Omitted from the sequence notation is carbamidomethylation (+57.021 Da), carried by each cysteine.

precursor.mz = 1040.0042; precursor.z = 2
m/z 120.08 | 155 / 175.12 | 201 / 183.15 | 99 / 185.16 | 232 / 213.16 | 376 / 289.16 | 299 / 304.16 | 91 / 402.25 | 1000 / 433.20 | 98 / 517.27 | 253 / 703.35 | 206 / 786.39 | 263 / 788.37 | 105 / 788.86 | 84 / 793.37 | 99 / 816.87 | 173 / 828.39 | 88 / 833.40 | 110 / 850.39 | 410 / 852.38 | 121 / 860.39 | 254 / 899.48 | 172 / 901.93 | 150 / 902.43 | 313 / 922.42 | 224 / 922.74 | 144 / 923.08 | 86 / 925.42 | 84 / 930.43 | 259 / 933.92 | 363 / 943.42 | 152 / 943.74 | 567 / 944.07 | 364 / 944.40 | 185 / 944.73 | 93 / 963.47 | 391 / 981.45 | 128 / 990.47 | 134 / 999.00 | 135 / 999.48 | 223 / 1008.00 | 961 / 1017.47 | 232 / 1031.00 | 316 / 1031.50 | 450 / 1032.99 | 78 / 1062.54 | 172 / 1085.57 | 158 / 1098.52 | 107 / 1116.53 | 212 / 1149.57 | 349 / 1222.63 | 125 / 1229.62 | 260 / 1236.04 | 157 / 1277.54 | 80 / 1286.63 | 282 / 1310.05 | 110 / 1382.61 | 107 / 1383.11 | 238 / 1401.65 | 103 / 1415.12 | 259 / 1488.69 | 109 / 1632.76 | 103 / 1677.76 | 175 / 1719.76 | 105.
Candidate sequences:
  VLFSGSSDHSVIM[+15.9949]WDIGGR - 99%
Chemical formula: C91H139N25O29S
Theoretical neutral mass: 2077.9891 Da
Bonds covered: 17 of 18
Neutral mass: 2077.994 Da
Order not fixed by the main ion series: none
Peak identities:
m/z 120.08 | 155 imm. F / 175.12 | 201 y1 / 183.15 | 99 unassigned / 185.16 | 232 a2 / 213.16 | 376 b2 / 289.16 | 299 y3 / 304.16 | 91 unassigned / 402.25 | 1000 y4 / 433.20 | 98 unassigned / 517.27 | 253 y5 / 703.35 | 206 y6 / 786.39 | 263 y7-CH4SO / 788.37 | 105 y14^2 / 788.86 | 84 unassigned / 793.37 | 99 b8 / 816.87 | 173 y15^2 / 828.39 | 88 y16-CH4SO^2 / 833.40 | 110 unassigned / 850.39 | 410 y7 / 852.38 | 121 unassigned / 860.39 | 254 y16^2 / 899.48 | 172 y8-CH4SO / 901.93 | 150 y17-CH4SO^2 / 902.43 | 313 a9 / 922.42 | 224 unassigned / 922.74 | 144 unassigned / 923.08 | 86 unassigned / 925.42 | 84 y17-NH3^2 / 930.43 | 259 b9 / 933.92 | 363 y17^2 / 943.42 | 152 unassigned / 943.74 | 567 unassigned / 944.07 | 364 unassigned / 944.40 | 185 unassigned / 944.73 | 93 unassigned / 963.47 | 391 y8 / 981.45 | 128 unassigned / 990.47 | 134 y18^2 / 999.00 | 135 unassigned / 999.48 | 223 unassigned / 1008.00 | 961 precursor-CH4SO^2 / 1017.47 | 232 b10 / 1031.00 | 316 precursor-H2O^2 / 1031.50 | 450 precursor-NH3^2 / 1032.99 | 78 unassigned / 1062.54 | 172 y9 / 1085.57 | 158 y10-CH4SO / 1098.52 | 107 b11-H2O / 1116.53 | 212 b11 / 1149.57 | 349 y10 / 1222.63 | 125 y11-CH4SO / 1229.62 | 260 b12 / 1236.04 | 157 unassigned / 1277.54 | 80 unassigned / 1286.63 | 282 y11 / 1310.05 | 110 unassigned / 1382.61 | 107 unassigned / 1383.11 | 238 unassigned / 1401.65 | 103 y12 / 1415.12 | 259 unassigned / 1488.69 | 109 y13 / 1632.76 | 103 y15 / 1677.76 | 175 b15 / 1719.76 | 105 y16.

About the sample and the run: This one is from Homo sapiens. For digestion, trypsin was used. Fragmented using HCD.